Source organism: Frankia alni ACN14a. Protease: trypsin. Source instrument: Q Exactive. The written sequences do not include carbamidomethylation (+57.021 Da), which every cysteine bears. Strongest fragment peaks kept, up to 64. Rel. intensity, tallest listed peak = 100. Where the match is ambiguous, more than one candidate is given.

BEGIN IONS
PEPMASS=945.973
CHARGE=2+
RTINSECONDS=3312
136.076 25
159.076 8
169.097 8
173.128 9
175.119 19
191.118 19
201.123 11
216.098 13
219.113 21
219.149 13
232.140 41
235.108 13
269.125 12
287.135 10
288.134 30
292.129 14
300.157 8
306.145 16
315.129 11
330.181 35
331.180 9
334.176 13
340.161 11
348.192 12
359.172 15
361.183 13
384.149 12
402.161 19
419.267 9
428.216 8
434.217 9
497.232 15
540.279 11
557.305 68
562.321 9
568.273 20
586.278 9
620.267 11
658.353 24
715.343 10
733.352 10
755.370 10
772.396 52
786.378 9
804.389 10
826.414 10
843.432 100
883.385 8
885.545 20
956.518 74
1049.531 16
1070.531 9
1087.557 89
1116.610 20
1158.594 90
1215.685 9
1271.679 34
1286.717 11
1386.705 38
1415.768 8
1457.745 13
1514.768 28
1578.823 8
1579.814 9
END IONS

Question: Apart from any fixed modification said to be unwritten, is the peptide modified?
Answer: No, none.

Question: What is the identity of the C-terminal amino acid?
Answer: Residue: arginine (R).

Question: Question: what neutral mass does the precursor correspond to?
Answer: Result 1889.931 Da; calc: (m/z − 1.00728) × 2.

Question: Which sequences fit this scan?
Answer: AFSAGADLAMLANTPVEGR - 99%

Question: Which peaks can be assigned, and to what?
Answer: 159.08: internal SA, 175.12: y1, 191.12: a2, 216.10: internal NT, 219.11: b2, 232.14: y2, 235.11: internal FS, 269.13: internal ANT-H2O, 287.14: internal ANT, 288.13: b3-H2O, 300.16: internal ADL, 306.15: b3, 315.13: internal AGAD, 359.17: b4-H2O, 361.18: y3, 540.28: y5-NH3, 557.31: y5, 620.27: b7, 658.35: y6, 715.34: b8-H2O, 733.35: b8, 755.37: y7-NH3, 772.40: y7, 786.38: b9-H2O, 804.39: b9, 826.41: y8-NH3, 843.43: y8, 956.52: y9, 1070.53: y10-NH3, 1087.56: y10, 1158.59: y11, 1271.68: y12, 1386.71: y13, 1457.75: y14, 1514.77: y15